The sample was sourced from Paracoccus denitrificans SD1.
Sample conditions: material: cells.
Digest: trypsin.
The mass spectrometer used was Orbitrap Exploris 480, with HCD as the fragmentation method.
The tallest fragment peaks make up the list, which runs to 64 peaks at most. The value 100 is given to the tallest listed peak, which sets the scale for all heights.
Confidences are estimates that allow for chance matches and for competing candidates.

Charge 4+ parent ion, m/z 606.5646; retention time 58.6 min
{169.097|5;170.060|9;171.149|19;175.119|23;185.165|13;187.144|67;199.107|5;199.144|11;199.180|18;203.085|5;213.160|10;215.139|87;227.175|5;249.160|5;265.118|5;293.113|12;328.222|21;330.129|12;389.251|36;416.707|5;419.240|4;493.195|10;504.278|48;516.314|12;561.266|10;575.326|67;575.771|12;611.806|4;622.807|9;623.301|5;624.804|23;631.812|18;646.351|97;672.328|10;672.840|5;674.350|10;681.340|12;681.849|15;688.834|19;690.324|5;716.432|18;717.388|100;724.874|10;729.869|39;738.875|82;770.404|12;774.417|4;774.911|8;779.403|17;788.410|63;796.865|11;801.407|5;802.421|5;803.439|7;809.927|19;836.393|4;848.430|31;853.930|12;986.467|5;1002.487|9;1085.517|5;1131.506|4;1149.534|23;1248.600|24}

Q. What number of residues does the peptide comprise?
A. It has 23 residues.

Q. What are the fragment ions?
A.
y1 +R: 175.119
y3 +TL: 389.251
y4 +D: 504.278
y6 +AA: 646.351
y7 +A: 717.388
y8 +M: 848.430
b2 +TI: 215.139
b3 +I: 328.222
b13^2+: 674.350
b14^2+ +E: 738.875
b15^2+ +V: 788.410
b16^2+ +M: 853.930
b14-H2O^2+: 729.869
b15-H2O^2+: 779.403
a2: 187.144
internal II-CO: 199.180
internal MA: 203.085
internal II: 227.175

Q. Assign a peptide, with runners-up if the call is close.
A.
#1 TIIPSRPGHAETSEVMAAADTLR (prob. 99%)

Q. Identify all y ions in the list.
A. y1, y3, y4, y6, y7 and y8.